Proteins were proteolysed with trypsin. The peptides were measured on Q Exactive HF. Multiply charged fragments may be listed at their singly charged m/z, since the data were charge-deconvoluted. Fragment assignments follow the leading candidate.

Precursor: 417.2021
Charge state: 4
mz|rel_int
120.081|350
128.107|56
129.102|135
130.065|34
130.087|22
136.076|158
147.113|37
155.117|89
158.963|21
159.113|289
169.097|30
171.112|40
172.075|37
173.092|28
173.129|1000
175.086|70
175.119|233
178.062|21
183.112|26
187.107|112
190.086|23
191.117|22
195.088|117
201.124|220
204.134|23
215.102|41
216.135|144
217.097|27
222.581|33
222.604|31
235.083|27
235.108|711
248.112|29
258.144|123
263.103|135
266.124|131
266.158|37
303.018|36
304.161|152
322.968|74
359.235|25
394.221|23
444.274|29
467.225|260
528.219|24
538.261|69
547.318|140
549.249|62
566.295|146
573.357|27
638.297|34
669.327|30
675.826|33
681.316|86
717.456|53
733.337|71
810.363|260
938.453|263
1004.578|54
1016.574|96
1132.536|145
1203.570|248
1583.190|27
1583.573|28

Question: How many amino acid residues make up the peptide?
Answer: The peptide has 14 residues.

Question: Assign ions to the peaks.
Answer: 120.081 (immonium F); 136.076 (immonium Y); 173.129 (a2); 175.119 (y1); 183.112 (b2-H2O); 187.107 (int(VD-CO)); 195.088 (int(GH)); 201.124 (b2); 215.102 (int(VD)); 235.108 (int(DF-CO)); 258.144 (int(KE)); 263.103 (int(DF)); 266.124 (int(AGH)); 266.158 (int(HK)); 304.161 (y2); 394.221 (int(AGHK)); 467.225 (y3); 538.261 (y8(2+)); 566.295 (y4); 675.826 (y11(2+)); 681.316 (y5); 733.337 (y12(2+)); 810.363 (y6); 938.453 (y7); 1132.536 (y9); 1203.570 (y10)

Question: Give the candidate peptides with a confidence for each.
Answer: TVDFAGHKEDVYER (99%)

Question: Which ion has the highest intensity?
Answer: The annotation at m/z 173.129 is a2, which stands for the first 2 residues (TV), charge 1+, minus CO.

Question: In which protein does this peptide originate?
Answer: Ketol-acid reductoisomerase, mitochondrial (BJF96_g7234, A0A2J8BXJ1), residues 57 to 70.

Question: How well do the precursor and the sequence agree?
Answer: Expected m/z 417.2021; deviation -0.1 ppm.

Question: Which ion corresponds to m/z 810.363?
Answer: Peak m/z 810.363 -> y6: the last 6 residues (EDVYER), charge 1+.